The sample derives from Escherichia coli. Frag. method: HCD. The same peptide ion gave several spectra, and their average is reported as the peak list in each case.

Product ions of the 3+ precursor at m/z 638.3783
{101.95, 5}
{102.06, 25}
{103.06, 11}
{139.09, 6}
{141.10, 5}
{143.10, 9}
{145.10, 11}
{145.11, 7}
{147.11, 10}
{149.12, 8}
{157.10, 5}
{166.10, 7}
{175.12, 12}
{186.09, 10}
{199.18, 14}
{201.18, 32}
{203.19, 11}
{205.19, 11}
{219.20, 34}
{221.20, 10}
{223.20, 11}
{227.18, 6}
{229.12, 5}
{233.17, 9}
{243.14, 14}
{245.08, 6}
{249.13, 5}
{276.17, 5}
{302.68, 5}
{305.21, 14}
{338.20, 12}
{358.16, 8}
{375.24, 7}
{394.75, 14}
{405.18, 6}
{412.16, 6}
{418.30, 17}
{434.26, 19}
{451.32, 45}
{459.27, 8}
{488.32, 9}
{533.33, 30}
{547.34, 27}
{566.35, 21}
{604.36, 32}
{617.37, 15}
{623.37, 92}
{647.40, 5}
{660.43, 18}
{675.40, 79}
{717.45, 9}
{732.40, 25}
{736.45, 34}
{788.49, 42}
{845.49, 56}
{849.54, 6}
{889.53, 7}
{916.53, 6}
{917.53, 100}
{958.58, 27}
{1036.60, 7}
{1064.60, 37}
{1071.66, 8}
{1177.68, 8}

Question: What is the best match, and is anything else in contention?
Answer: (itraq8)-LDAALEFLIGDK(itraq8) (99%)

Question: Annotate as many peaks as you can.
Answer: [(102.06, "immonium E"), (199.18, "int. LI-CO"), (227.18, "int. LI"), (243.14, "int. LE"), (305.21, "tag ion"), (418.30, "b1"), (451.32, "y1"), (533.33, "b2"), (566.35, "y2"), (604.36, "b3"), (623.37, "y3"), (647.40, "a4"), (675.40, "b4"), (736.45, "y4"), (788.49, "b5"), (849.54, "y5"), (889.53, "a6"), (917.53, "b6"), (1036.60, "a7"), (1064.60, "b7"), (1177.68, "b8")]

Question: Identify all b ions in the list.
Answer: b1, b2, b3, b4, b5, b6, b7 and b8.

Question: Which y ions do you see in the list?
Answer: y1, y2, y3, y4 and y5.

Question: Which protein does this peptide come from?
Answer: Ras-like GTPase YcjX (ycjX, P76046), residues 452 to 463.

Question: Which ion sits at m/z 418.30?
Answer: The signal at m/z 418.30 is annotated b1: the first residue (L), charge 1+.